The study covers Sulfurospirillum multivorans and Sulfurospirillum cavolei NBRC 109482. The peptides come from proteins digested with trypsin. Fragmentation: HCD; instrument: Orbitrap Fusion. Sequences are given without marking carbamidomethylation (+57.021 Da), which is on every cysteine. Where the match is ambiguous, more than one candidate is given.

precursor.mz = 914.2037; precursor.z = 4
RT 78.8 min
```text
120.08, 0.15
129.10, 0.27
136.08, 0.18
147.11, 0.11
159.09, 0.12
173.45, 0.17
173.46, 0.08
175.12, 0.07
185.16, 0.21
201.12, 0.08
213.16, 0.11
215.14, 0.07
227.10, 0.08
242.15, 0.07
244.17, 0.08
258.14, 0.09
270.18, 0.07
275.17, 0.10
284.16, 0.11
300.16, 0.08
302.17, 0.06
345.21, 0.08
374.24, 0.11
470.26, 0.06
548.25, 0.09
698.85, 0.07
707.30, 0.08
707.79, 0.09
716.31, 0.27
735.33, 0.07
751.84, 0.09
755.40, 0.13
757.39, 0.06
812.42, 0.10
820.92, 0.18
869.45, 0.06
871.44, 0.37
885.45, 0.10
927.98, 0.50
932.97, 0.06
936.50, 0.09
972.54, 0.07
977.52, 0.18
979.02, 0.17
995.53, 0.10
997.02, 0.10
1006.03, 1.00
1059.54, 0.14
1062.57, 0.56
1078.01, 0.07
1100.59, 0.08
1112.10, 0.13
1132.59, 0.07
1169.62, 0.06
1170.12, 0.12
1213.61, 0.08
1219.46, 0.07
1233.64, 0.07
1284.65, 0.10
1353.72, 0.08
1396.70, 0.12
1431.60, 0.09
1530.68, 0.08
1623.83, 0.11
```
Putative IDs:
1) IVKDDWQDDNSDVIGVLTMIYTHHQNELVQK 99%
PTMs: none
Chemical formula: C160H249N43O53S
Monoisotopic mass: 3652.7832 Da
Mass error: +0.7 ppm
Explained intensity: 70%
From protein: Putative nickel-responsive regulator (nikR, A0AA86DZP7)
Taxon: Sulfurospirillum multivorans
Observed mass: 3652.786 Da
Residues the ladder does not order: I1-V2, K3-W6, D8-S11, H24-E27
Fragment ions:
mz,ion
129.10,y1-18
136.08,imm Y
147.11,y1
159.09,imm W
185.16,a2
213.16,b2
215.14,int. LT
244.17,y4(2+)
258.14,y2-17
270.18,int. VIG
275.17,y2
374.24,y3
470.26,int. ELVQ
698.85,y11(2+)
707.30,b12-18(2+)
707.79,b12-17(2+)
716.31,b12(2+)
755.40,y12(2+)
757.39,b6
820.92,y13(2+)
871.44,y14(2+)
885.45,b7
927.98,y15(2+)
977.52,y16(2+)
995.53,y8
997.02,y17-18(2+)
1006.03,y17(2+)
1062.57,y18(2+)
1112.10,y19(2+)
1132.59,y9
1169.62,y20(2+)
1170.12,y20(2+) M+1
1233.64,y10
1396.70,y11
1431.60,b12
1530.68,b13